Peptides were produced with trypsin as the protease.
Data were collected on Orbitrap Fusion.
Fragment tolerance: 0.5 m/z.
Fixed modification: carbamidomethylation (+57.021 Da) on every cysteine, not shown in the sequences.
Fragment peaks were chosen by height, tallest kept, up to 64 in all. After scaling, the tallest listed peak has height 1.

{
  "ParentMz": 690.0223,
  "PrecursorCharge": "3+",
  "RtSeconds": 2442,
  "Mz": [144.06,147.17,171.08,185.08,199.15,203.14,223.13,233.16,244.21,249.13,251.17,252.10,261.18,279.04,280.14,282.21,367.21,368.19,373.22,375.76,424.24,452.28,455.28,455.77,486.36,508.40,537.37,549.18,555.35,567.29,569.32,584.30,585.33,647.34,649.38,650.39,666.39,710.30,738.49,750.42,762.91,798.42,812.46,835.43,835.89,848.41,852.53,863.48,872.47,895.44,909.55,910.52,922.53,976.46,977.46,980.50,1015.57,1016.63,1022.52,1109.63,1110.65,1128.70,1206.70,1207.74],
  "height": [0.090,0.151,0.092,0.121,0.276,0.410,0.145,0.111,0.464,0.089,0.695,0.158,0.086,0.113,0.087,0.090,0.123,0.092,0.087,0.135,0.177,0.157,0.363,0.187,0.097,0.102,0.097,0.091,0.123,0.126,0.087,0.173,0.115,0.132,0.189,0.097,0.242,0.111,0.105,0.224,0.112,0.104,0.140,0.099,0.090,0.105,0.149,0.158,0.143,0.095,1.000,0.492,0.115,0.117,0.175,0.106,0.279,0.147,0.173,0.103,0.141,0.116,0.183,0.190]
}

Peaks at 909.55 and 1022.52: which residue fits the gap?
For a gap of 112.97, the match is leucine or isoleucine (L/I), with residue mass 113.08.

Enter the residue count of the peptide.
Its length is 18 residues.

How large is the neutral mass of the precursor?
2067.045 Da, from (m/z − 1.00728) × 3.

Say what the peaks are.
147.17: y1+ | 244.21: y2+ | 251.17: a2+ | 261.18: b2-H2O+ | 373.22: y3+ | 455.28: y7++ | 486.36: y4+ | 555.35: y9++ | 647.34: b6+ | 649.38: y5+ | 650.39: y5+ 13C | 710.30: b13++ | 812.46: y6+ | 848.41: b15++ | 895.44: y16++ | 909.55: y7+ | 910.52: y7+ 13C | 1022.52: y8+ | 1109.63: y9+ | 1206.70: y10+

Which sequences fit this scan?
FMPGTLTNPSLPYYIEPK (confident)

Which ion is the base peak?
m/z 909.55 corresponds to y7+, i.e. the last 7 residues (PYYIEPK), charge 1+.